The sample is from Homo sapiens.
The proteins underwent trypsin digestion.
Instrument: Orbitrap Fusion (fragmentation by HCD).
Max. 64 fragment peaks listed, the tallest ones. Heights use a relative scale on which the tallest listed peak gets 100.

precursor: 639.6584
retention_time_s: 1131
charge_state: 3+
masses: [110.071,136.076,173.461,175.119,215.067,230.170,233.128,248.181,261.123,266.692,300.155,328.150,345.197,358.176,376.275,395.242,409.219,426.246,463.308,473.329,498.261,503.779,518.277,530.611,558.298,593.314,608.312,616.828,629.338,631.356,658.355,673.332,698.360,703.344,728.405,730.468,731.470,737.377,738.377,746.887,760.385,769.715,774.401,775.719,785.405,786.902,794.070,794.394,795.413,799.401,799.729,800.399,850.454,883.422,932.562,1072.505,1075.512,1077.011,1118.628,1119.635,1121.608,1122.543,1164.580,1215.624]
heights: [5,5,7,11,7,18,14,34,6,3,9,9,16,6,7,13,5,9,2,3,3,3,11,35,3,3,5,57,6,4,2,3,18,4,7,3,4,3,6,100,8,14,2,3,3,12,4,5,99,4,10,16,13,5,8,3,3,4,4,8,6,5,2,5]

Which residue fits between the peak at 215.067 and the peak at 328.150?
For a gap of 113.083, the match is leucine or isoleucine (L/I), with residue mass 113.084.

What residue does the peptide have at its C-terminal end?
It is arginine (R).

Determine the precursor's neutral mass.
The value is 1915.953 Da, the product of (m/z − 1.00728) and 3.

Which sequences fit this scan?
(+42.01)-GDLPPYPERPAQQPPGR
Probability: 0.99

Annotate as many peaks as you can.
136.076  imm(Y)
175.119  y1
215.067  b2
233.128  int. PY-CO
261.123  int. PY
300.155  a3
328.150  b3
358.176  int. PPY
409.219  y4-NH3
426.246  y4
503.779  y9++
530.611  y14+++
608.312  y11-NH3++
616.828  y11++
673.332  b12-H2O++
698.360  y12++
738.377  y13-NH3++
746.887  y13++
786.902  y14-NH3++
795.413  y14++
850.454  y8
1215.624  y11-NH3